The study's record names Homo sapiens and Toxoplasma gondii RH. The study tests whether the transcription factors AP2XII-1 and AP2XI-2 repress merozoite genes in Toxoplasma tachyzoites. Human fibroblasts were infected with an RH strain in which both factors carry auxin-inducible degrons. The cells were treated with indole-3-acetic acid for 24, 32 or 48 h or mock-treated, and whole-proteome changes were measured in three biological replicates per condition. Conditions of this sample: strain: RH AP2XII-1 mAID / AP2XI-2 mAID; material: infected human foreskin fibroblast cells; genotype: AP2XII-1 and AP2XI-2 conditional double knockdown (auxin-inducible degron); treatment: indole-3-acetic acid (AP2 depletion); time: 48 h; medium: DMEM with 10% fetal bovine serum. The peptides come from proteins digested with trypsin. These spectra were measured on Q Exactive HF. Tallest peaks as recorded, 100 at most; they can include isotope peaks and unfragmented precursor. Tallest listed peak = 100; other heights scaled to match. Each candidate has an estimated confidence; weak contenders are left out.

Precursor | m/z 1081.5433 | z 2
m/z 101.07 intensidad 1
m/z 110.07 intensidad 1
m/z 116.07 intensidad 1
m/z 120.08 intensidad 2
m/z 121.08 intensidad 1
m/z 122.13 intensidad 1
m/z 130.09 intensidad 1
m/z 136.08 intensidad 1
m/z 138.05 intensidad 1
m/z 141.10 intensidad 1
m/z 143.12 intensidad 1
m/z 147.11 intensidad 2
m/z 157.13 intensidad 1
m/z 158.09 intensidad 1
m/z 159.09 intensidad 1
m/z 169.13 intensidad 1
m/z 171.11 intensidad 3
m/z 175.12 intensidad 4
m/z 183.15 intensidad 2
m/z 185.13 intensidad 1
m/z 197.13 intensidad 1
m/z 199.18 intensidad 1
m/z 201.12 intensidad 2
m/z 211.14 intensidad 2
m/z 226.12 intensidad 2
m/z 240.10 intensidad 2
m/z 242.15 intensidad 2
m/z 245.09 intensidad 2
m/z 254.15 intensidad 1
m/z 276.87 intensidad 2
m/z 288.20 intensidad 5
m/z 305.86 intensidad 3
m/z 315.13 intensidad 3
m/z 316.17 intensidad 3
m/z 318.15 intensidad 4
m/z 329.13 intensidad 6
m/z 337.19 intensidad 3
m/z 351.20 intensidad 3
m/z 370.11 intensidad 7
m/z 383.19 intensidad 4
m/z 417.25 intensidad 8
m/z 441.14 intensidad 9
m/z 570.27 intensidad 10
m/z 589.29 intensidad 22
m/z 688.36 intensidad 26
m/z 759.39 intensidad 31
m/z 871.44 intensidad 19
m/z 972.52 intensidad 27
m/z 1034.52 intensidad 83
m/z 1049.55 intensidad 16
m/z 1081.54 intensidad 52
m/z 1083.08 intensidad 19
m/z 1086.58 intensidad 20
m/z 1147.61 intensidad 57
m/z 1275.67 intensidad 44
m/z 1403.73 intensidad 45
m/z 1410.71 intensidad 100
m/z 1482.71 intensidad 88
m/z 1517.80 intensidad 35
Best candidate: AVM[+15.9949]PAC[+57.0215]IQQLFQAVGDELR
Confidence in the match: near certain, 99%
PTMs: oxidation on M3 and carbamidomethylation on C6
Molecular formula: C93H152N26O29S2
Monoisotopic mass: 2161.0660 Da
Mass error: +2.8 ppm
Matched intensity: 52%
Backbone bonds with an ion: 12 of 18
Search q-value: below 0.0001
Source protein: Signal peptidase complex catalytic subunit SEC11 (BN1205_080120, B9Q1Z7)
Location: 36-54
Taxon: Toxoplasma gondii
Order taken from the database: A1-V2, P4-I7, F11-Q12, G15-D16
What each peak is:
175.12  y1+
288.20  y2+
417.25  y3+
589.29  y5+
688.36  y6+
759.39  y7+
1034.52  y9+
1147.61  y10+
1275.67  y11+
1403.73  y12+
171.11  b2+
318.15  b3+
158.09  y1-NH3+
254.15  b3-CH4SO+
351.20  b4-CH4SO+
143.12  a2+
1081.54  parent++
242.15  internal IQ
245.09  internal M[+15.9949]P
329.13  internal PAC[+57.0215]
570.27  internal PAC[+57.0215]IQ
101.07  imm. Q
120.08  imm. F
121.08  imm. F iso1